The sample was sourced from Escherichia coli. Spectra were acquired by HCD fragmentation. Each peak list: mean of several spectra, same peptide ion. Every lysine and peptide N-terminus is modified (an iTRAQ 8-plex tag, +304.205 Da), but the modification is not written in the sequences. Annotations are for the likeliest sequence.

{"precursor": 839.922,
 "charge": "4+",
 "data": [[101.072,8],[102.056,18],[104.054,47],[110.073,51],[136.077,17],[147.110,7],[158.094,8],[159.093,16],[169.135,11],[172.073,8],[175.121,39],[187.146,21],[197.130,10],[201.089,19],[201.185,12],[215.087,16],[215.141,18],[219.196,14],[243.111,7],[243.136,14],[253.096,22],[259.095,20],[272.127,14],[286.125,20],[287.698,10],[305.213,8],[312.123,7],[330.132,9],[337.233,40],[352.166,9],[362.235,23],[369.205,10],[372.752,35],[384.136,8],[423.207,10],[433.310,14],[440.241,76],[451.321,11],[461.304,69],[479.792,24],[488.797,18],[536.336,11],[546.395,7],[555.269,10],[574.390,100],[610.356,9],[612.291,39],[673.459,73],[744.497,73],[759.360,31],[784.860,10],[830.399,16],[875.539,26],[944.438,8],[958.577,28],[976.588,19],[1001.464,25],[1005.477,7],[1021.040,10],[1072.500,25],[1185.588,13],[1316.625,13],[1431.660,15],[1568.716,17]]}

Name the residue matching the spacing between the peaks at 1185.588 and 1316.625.
That is a gap of 131.037, so it matches methionine (M) (residue mass 131.040).

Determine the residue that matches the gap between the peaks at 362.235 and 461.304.
The distance between the peaks is 99.069, which fits the residue mass of valine (V), 99.068.

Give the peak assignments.
175.121 (y1); 369.205 (y3); 440.241 (y4); 555.269 (y5); 612.291 (y6); 759.360 (y7); 830.399 (y8); 944.438 (y9); 1001.464 (y10); 1072.500 (y11); 1185.588 (y12); 1316.625 (y13); 1431.660 (y14); 1568.716 (y15); 784.860 (y15++); 1005.477 (y20++); 362.235 (b1); 461.304 (b2); 574.390 (b3); 673.459 (b4); 744.497 (b5); 875.539 (b6); 976.588 (b7); 1021.040 (b17++); 158.094 (y1-NH3); 958.577 (b7-H2O); 433.310 (a2); 546.395 (a3); 172.073 (internal GN); 187.146 (internal TL-CO); 197.130 (internal TL-H2O); 201.089 (internal EA); 215.141 (internal TL); 243.111 (internal AGN); 243.136 (internal LE); 253.096 (internal HD); 259.095 (internal EE); 272.127 (internal AEA); 312.123 (internal EEA-H2O); 330.132 (internal EEA); 352.166 (internal VHD); 384.136 (internal HDM); 423.207 (internal AVHD); 102.056 (immonium E); 104.054 (immonium M); 110.073 (immonium H); 305.213 (cleaved tag)

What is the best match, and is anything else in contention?
GVIVAMTLEEAEAAVHDMLAGNAFGDAGHR 0.99

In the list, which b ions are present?
b1, b2, b3, b4, b5, b6, b7 and b17.

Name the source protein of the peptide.
Phosphoribosylamine--glycine ligase (purD, P15640), residues 154 to 183.